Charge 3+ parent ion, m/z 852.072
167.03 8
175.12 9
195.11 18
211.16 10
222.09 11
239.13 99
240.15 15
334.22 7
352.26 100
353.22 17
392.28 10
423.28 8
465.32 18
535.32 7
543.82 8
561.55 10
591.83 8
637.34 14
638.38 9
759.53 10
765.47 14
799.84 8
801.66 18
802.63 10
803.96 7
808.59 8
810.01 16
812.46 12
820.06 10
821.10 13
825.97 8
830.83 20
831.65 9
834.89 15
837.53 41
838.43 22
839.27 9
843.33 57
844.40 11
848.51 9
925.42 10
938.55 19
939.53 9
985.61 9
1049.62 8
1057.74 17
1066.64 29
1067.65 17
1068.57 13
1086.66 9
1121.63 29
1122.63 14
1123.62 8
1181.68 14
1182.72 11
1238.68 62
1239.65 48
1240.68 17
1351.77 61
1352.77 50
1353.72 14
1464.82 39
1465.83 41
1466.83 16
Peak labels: y8 925.42; y10 1121.63; y10++ 561.55; b10 985.61; b11 1086.66; b11++ 543.82; y5-H2O 535.32; b3-H2O 239.13; b12-H2O 1181.68; y10 isotope 1122.63; b12-H2O isotope 1182.72
Best candidate: KGAESVNEGLTISM(+15.99)PVNEETGM(+15.99)TK 60%
Measured neutral mass: 2553.194 Da

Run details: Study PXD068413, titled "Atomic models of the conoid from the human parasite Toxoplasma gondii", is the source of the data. The biological material was derived from Toxoplasma gondii. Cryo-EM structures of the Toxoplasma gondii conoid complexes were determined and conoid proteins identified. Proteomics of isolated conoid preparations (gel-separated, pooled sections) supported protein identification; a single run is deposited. The proteins underwent trypsin digestion. Instrument used: Orbitrap Eclipse. MS2 resolution: low (0.5 m/z tolerance).